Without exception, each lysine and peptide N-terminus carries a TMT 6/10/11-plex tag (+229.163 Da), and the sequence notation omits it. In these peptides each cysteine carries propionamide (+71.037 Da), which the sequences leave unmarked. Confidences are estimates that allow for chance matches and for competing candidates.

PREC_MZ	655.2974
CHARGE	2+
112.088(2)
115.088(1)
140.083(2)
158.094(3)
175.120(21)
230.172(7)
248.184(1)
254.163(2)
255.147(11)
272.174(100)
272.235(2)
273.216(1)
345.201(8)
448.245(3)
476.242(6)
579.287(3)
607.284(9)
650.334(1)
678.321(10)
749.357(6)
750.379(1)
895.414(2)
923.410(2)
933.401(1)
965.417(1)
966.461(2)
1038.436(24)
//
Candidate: N[Deamidated]MMAACDPR - 99%
Bond coverage: 8 of 8
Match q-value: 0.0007
Measured neutral mass: 1308.580 Da
Residues whose order the peaks leave open: none
Fragment assignments:
imm R-NH3 112.09
y1-NH3 158.09
y1 175.12
cleaved tag 230.17
y2-H2O 254.16
y2-NH3 255.15
y2 272.17
b1 345.20
a2 448.25
b2 476.24
a3 579.29
b3 607.28
b4 678.32
b5 749.36
a6 895.41
b6 923.41
y8 965.42
b7 1038.44

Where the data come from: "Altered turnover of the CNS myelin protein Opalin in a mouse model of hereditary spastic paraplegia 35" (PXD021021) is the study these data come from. Origin (species): Mus musculus. Experimental condition: material: brain myelin; mixed conditions: wild type and FA2H knockout at 6, 13 and 17 months. The enzyme used for digestion was trypsin. Instrument = LTQ Orbitrap Velos. Where isotope peaks gave a fragment's charge, it was converted to its singly charged m/z.